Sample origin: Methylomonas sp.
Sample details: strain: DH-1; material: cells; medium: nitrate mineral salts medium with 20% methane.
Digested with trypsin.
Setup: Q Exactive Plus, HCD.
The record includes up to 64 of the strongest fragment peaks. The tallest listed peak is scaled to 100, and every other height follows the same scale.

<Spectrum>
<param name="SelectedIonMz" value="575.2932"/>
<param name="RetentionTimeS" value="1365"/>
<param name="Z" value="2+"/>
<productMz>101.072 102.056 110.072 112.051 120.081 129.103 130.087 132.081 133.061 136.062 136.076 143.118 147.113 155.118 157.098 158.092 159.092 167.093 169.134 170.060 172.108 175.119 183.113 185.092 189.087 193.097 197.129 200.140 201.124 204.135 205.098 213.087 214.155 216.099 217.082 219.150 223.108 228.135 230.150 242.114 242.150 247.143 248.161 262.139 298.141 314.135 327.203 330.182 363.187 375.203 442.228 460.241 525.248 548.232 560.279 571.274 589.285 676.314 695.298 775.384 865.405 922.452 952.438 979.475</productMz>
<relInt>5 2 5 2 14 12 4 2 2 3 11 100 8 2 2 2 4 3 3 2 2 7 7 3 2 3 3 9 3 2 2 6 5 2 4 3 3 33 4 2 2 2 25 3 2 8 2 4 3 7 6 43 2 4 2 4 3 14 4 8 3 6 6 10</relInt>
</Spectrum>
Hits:
#1 [Carbamidomethyl]-IGFVSEPDTK (confidence 90%)
Modifications: carbamidomethylation on the N-terminus
Elemental formula: C51H80N12O18
Theoretical neutral mass: 1148.5714 Da
Precursor mass error: +0.4 ppm
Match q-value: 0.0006
Order taken from the database: none
Identified fragments: 143.118: a1 | 460.241: y4 | 228.135: b2 | 248.161: y2 | 120.081: immonium F | 676.314: y6 | 129.103: y1-H2O | 979.475: y9 | 200.140: a2 | 775.384: y7 | 147.113: y1 | 314.135: internal-SEP | 375.203: b3 | 922.452: y8 | 213.087: internal-PD | 442.228: y4-H2O | 130.087: y1-NH3 | 230.150: y2-H2O | 571.274: y5-H2O | 217.082: internal-SE | 185.092: internal-PD-CO | 219.150: internal-FV-CO | 363.187: y3 | 589.285: y5 | 205.098: internal-GF | 247.143: internal-FV | 102.056: immonium E | 189.087: internal-SE-CO